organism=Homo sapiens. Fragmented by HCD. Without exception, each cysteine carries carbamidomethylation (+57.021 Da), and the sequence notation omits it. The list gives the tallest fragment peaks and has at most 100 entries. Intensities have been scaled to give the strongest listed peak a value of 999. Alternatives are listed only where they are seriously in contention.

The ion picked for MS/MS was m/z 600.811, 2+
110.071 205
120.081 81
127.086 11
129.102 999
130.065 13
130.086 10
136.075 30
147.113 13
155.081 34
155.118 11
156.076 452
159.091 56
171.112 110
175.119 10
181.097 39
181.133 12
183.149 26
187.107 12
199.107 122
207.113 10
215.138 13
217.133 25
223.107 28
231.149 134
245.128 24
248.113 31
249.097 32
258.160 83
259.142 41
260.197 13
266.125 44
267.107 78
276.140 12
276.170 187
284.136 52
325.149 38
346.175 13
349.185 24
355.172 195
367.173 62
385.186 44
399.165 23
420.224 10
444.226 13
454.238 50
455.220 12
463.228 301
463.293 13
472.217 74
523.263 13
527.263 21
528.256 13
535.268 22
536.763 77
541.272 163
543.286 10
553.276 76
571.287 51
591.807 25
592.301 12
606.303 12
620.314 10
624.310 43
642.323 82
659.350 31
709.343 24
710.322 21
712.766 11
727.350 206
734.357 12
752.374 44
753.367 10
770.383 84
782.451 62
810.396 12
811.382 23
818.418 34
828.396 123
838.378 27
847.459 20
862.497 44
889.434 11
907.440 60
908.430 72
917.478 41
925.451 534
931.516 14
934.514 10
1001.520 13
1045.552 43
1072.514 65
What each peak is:
925.451	y8
156.076	y1
463.228	y8^2+
727.350	y6
110.071	imm H
355.172	y3
276.170	b2
541.272	y5
828.396	y7
199.107	internal-PT
171.112	internal-VA
258.160	b2-H2O
642.323	internal-PTWSVA
120.081	imm F
267.107	y2-NH3
536.763	y9^2+
472.217	internal-PTWS
908.430	y8-NH3
1072.514	y9
367.173	internal-PTW-H2O
907.440	y8-H2O
159.091	imm W
284.136	y2
571.287	internal-PTWSV
454.238	y4
266.125	y2-H2O
385.186	internal-PTW
1045.552	b9
259.142	b2-NH3
917.478	b8
181.097	internal-PT-H2O
217.133	internal-FP-CO
591.807	precursor-H2O^2+
245.128	internal-FP
709.343	y6-H2O
710.322	y6-NH3
444.226	internal-WSVA
523.263	y5-H2O
346.175	internal-FPT
592.301	precursor-NH3^2+
187.107	internal-SV
Candidate peptides:
* KFPTWSVAQH 0.99
Mods: none | Formula: C57H81N15O14 | Explained intensity: 64% | Bonds covered: 9 of 9 | Organism: Homo sapiens